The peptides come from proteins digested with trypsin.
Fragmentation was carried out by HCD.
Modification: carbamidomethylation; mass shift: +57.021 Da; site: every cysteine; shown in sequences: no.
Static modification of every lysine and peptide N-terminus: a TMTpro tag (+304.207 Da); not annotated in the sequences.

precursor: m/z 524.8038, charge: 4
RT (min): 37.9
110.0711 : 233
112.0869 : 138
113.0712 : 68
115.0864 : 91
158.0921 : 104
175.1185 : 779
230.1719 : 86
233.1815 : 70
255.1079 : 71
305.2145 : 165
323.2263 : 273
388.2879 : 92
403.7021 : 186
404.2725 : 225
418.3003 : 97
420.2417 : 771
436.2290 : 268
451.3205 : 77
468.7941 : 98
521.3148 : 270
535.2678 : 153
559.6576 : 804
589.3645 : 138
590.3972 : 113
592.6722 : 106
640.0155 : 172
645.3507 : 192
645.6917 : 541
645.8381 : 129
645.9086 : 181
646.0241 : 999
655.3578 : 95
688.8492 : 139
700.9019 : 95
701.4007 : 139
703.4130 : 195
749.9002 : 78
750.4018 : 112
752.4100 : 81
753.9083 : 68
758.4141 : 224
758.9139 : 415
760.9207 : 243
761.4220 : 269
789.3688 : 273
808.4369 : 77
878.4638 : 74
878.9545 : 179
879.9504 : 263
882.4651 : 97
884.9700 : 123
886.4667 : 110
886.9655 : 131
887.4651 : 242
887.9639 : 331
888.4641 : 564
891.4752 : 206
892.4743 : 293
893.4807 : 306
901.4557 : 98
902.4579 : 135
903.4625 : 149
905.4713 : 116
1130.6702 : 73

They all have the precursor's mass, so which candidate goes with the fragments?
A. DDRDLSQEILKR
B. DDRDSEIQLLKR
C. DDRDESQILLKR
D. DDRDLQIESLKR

Option D, DDRDLQIESLKR. Matches (b and y ions) = 10 for A, 9 for B, 9 for C and 12 for D.

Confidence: confident, 99%
Ion assignments:
* 112.0869 = Imm-R-NH3
* 158.0921 = y1-NH3
* 175.1185 = y1
* 305.2145 = cleaved tag
* 403.7021 = b4++
* 404.2725 = y4++
* 420.2417 = b1
* 468.7941 = y5++
* 521.3148 = y10+++
* 535.2678 = b2
* 559.6576 = y11+++
* 589.3645 = y7++
* 590.3972 = y2-NH3
* 645.9086 = y8++
* 688.8492 = b9++
* 703.4130 = y9++
* 789.3688 = b4-NH3
* 902.4579 = b5-NH3
* 903.4625 = b5-NH3 isotope